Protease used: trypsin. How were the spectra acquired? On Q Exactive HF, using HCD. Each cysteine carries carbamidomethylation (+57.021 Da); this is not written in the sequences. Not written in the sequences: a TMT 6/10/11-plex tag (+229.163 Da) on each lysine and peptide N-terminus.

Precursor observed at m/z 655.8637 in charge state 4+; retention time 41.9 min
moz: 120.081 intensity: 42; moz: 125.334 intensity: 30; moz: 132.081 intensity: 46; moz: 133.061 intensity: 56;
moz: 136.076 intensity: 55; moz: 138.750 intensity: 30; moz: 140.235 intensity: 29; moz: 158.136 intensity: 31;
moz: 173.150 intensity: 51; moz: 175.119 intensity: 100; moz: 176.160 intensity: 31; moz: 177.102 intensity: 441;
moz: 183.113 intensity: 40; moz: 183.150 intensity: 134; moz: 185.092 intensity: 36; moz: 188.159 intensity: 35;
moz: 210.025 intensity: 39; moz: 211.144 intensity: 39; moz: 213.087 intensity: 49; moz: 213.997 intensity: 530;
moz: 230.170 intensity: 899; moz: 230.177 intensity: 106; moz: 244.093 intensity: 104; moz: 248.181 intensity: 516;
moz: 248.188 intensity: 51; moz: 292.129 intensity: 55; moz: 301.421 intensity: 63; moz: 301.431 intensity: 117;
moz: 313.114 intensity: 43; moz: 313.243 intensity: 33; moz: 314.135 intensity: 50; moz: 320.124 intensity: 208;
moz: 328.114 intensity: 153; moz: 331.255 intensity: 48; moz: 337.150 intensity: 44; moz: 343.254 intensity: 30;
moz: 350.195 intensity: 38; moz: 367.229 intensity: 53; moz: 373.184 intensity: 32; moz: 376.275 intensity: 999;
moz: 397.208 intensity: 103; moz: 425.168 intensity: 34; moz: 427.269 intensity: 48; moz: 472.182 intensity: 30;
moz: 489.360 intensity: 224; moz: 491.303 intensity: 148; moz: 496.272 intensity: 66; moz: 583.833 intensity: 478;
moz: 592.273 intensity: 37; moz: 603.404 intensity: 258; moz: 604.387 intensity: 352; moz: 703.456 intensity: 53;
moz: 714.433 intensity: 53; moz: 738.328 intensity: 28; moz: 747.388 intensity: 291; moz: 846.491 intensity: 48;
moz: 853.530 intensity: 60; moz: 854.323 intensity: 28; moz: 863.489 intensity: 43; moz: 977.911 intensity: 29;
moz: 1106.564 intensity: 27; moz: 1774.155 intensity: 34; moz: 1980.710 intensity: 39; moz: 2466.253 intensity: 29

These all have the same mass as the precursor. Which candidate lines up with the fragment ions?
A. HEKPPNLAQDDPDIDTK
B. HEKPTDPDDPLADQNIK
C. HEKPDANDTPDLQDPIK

B: HEKPTDPDDPLADQNIK.

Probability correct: 99%
Assigned peaks: 230.170 whole tag; 314.135 internal PTD; 328.114 internal DPD; 367.229 b1; 376.275 y1; 397.208 internal DPLA; 425.168 internal PDDP; 427.269 b3^2+; 489.360 y2; 496.272 b2; 583.833 b6^2+; 603.404 y3; 714.433 y4-NH3; 747.388 b9^2+; 846.491 y5; 853.530 b3